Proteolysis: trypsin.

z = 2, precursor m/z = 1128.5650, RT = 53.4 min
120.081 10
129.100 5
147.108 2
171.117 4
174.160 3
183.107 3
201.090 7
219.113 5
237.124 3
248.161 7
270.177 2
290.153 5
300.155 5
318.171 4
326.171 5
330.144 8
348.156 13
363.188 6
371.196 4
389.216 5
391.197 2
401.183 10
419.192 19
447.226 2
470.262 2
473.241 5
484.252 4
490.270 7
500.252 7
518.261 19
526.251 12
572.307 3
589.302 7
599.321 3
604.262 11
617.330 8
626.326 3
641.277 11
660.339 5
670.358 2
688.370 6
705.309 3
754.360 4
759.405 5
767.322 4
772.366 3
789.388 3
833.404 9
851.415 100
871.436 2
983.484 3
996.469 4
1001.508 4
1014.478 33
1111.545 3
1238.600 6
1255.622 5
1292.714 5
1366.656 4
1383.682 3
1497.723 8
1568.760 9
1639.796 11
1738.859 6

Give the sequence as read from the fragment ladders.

The precursor's neutral mass is 2255.115 Da, given m/z 1128.5650 and charge 2+.

In the y series, reading runs from the C-terminus and begins at water plus a proton (19.018):
y2 248.161: +229.143 = a gap that could be K + T
y3 363.188: +115.027 = D
y4 526.251: +163.063 = Y
y5 641.277: +115.026 = D
y6 754.360: +113.083 = L/I
y7 851.415: +97.055 = P
y8 1014.478: +163.063 = Y
y10 1255.622: +241.144 = a gap that could be L/I + Q
y11 1383.682: +128.060 = Q
y12 1497.723: +114.041 = N
y13 1568.760: +71.037 = A
y14 1639.796: +71.036 = A
y15 1738.859: +99.063 = V
What remains between the final y ion and the whole peptide (MH+)? 517.26 = a gap (residues unknown)

The b series is read from the N-terminus and starts from a proton (1.007):
b(n) 348.156: +347.149 = a gap (residues unknown)
b(n) 419.192: +71.036 = A
b(n) 518.261: +99.069 = V
b(n) 617.330: +99.069 = V
b(n) 688.370: +71.040 = A
b(n) 759.405: +71.035 = A
b(n) 1001.508: +242.103 = a gap that could be N + Q

Together the steps give [347.149]AVVAANQ[241.144]YPLDYD[229.143], with each open stretch written as its mass. Leu and Ile weigh the same, so both are written L.

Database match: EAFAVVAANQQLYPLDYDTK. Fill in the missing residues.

EAF weighs 347.148, for the gap of 347.149.
QL weighs 241.143, for the gap of 241.144.
TK weighs 229.143, for the gap of 229.143.
Total: 2255.111 Da calculated, 2255.115 Da from the precursor.

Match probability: 99%
Assigned peaks: 248.161 y2 +TK, 363.188 y3 +D, 526.251 y4 +Y, 641.277 y5 +D, 754.360 y6 +L, 851.415 y7 +P, 1014.478 y8 +Y, 1255.622 y10 +QL, 1383.682 y11 +Q, 1497.723 y12 +N, 1568.760 y13 +A, 1639.796 y14 +A, 1738.859 y15 +V, 348.156 b3 +EAF, 419.192 b4 +A, 518.261 b5 +V, 617.330 b6 +V, 688.370 b7 +A, 759.405 b8 +A, 1001.508 b10 +NQ, 833.404 y7-H2O, 996.469 y8-H2O, 1238.600 y10-NH3, 1366.656 y11-NH3, 330.144 b3-H2O, 401.183 b4-H2O, 500.252 b5-H2O, 599.321 b6-H2O, 670.358 b7-H2O, 1111.545 b11-H2O, 391.197 a4, 490.270 a5, 219.113 AF internal, 290.153 AFA internal, 326.171 PLD internal, 389.216 AFAV internal, 484.252 NQQL internal, 604.262 PLDYD internal, 705.309 PLDYDT internal, 120.081 imm F